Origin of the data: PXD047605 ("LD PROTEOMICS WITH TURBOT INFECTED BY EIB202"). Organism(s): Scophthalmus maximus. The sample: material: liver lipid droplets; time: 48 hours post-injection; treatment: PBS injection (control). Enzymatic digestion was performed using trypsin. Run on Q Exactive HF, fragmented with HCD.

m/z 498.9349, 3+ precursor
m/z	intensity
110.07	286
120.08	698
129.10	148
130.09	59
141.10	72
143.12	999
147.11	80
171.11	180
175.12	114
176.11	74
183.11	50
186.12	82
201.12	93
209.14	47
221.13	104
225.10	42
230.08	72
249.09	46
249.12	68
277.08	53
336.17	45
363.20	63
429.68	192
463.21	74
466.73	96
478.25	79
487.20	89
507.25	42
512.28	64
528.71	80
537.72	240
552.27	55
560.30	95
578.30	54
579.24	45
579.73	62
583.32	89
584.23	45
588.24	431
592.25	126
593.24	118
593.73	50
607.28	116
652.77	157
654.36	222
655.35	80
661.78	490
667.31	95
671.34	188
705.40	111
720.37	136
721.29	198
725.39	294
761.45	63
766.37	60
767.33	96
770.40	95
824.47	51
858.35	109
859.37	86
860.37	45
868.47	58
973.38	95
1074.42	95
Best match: (cam)-KLDEQVAAAHLDK (confidence 0.60); alternatively K(cam)LDEQVAAAHLDK (confidence 0.25)
Same sequence; the site is what is uncertain.
Fragment annotation (first sequence):
imm H	110.07
y(1)-18	129.10
y(1)-17	130.09
b(2)-18^2	141.10
y(1)	147.11
b(1)	186.12
b(5)^2	336.17
y(7)^2	363.20
y(4)	512.28
b(10)-17^2	552.27
y(5)	583.32
y(6)	654.36
b(5)	671.34
y(7)	725.39
b(6)	770.40
y(8)	824.47